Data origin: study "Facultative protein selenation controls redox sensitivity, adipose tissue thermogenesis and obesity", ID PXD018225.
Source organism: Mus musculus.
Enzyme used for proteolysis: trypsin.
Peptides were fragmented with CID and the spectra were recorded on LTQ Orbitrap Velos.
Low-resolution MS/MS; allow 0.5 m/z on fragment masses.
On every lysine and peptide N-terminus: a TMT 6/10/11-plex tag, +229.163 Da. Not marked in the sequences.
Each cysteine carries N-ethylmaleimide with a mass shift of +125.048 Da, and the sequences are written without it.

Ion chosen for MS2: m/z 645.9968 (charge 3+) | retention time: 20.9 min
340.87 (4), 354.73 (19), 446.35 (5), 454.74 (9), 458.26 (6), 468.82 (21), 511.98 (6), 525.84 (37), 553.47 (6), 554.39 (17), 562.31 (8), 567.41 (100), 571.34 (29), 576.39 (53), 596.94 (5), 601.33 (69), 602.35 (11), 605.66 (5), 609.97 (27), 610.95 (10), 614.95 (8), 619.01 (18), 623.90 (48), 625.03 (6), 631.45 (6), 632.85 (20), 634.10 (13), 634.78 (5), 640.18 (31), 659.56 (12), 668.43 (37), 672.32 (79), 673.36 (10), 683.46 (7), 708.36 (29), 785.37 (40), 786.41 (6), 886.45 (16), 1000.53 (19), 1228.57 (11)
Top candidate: NNIHCNTIAPNAGSR (confidence 0.99)
Modifications: only the fixed ones | Theoretical neutral mass: 1934.9584 Da | Intensity explained: 85% | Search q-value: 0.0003 | Residues the ladder does not order: N1-N2, P10-R15
Interpreted peaks: 567.41 -> b7-H2O²⁺, 672.32 -> y7, 601.33 -> y6, 576.39 -> b7²⁺, 623.90 -> b8-H2O²⁺, 785.37 -> y8, 668.43 -> b9²⁺, 525.84 -> b6²⁺, 640.18 -> p-H2O³⁺, 708.36 -> b4, 571.34 -> b3, 468.82 -> b5²⁺, 632.85 -> b8²⁺, 354.73 -> b4²⁺, 1000.53 -> y10, 554.39 -> b3-NH3, 886.45 -> y9, 659.56 -> b9-H2O²⁺, 602.35 -> y6 iso1, 1228.57 -> y11, 673.36 -> y7 iso1, 614.95 -> y11²⁺, 683.46 -> y12²⁺, 786.41 -> y8 iso1, 458.26 -> b2